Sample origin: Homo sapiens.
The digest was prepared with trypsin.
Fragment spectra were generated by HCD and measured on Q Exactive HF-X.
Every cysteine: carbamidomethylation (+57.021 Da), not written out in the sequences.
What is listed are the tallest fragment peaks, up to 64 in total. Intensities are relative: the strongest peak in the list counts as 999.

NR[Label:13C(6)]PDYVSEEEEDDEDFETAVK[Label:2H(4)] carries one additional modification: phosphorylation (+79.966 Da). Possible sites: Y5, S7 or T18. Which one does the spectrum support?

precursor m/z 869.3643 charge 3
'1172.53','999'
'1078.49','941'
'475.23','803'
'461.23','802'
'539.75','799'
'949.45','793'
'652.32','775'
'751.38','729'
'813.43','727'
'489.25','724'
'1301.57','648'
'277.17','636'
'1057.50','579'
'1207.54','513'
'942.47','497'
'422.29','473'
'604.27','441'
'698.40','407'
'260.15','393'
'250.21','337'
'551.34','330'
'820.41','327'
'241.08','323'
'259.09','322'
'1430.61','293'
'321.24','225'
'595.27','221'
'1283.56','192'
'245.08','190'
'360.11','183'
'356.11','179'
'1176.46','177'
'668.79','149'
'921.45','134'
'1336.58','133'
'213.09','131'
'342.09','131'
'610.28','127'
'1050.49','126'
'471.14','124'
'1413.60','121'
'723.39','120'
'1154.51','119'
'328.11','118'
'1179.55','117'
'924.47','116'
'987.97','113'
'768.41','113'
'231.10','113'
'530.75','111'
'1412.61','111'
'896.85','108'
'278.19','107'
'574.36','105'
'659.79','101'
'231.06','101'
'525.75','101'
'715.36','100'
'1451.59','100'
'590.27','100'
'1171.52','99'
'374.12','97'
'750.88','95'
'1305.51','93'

It sits on S7: NR[Label:13C(6)]PDYVS[Phospho]EEEEDDEDFETAVK[Label:2H(4)]. Fits S7, not Y5: b5+ at 652.32 and b6+ at 751.38. Take y7+ at 813.43, y10+ at 1172.53 and y11+ at 1301.57: this evidence fits S7 and not T18.

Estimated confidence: confident, 99%
Peak annotations: y2+ (250.21); y3+ (321.24); y4+ (422.29); y5+ (551.34); y6+ (698.40); y7+ (813.43); y8+ (942.47); y9+ (1057.50); y10+ (1172.53); y11+ (1301.57); y12+ (1430.61); b2+ (277.17); b4+ (489.25); b5+ (652.32); b6+ (751.38); b9+ (1176.46); b10+ (1305.51); y8-H2O+ (924.47); y10-H2O+ (1154.51); y11-H2O+ (1283.56); y12-H2O+ (1412.61); b2-NH3+ (260.15); b7-H3PO4+ (820.41); b8-H3PO4+ (949.45); b8-H3PO4++ (475.23); b9-H3PO4+ (1078.49); b9-H3PO4++ (539.75); b10-H3PO4+ (1207.54); b10-H3PO4++ (604.27); b11-H3PO4+ (1336.58); b11-H3PO4++ (668.79); b12-H3PO4+ (1451.59); a6+ (723.39); int. PD (213.09); int. DD (231.06); int. ET (231.10); int. EE-H2O (241.08); int. ED (245.08); int. EE (259.09); int. EDD-H2O (342.09); int. EED-H2O (356.11); int. EDD (360.11); int. EED (374.12)